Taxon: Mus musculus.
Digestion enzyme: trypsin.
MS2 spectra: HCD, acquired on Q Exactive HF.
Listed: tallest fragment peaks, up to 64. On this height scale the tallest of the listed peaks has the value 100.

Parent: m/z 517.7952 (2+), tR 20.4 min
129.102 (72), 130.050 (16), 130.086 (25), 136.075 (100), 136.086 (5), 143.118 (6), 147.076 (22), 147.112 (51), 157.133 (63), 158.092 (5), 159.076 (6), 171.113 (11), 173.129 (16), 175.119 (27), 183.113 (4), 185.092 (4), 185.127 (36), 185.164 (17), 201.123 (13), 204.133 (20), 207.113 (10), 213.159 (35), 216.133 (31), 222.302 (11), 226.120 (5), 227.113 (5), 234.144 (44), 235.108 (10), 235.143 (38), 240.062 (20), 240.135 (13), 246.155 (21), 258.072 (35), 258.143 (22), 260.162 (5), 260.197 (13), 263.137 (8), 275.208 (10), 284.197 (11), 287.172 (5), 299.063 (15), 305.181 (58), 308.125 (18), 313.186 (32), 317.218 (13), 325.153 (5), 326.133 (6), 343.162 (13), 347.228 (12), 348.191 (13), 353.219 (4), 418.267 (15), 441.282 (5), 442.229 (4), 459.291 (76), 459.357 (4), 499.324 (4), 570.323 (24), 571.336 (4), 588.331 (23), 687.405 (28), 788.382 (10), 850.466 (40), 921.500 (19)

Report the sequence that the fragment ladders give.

The neutral mass is 1033.576 Da for the 2+ precursor at m/z 517.7952.

In the y series, reading runs from the C-terminus and begins at water plus a proton (19.018):
y1 147.112: +128.094 = K
y2 275.208: +128.096 = K
y4 459.291: +184.083 = possibly P + S (order not shown)
y5 588.331: +129.040 = E
y6 687.405: +99.074 = V
y7 850.466: +163.061 = Y
y8 921.500: +71.034 = A
Step from the final y ion to the whole peptide (MH+): 113.08 = L/I

b ions: N-terminus first, starting mass one proton (1.007):
b2 185.127: +184.120 = possibly A + L/I (order not shown)
b3 348.191: +163.064 = Y

From these steps alone: LAYVE<184.083>KK. Leu and Ile weigh the same, so both are written L.

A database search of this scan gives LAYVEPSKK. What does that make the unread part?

PS weighs 184.085, for the gap of 184.083.
The whole peptide comes to 1033.581 Da, against 1033.576 measured.

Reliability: secure, 99%
Ion assignments: y1-H2O (129.102), y1-NH3 (130.086), immonium Y (136.075), y1 (147.112), a2 (157.133), b2 (185.127), y2 (275.208), PSK internal (313.186), b3 (348.191), y4-H2O (441.282), EPSK internal (442.229), y4 (459.291), y5-H2O (570.323), y5 (588.331), y6 (687.405), y7 (850.466), y8 (921.500)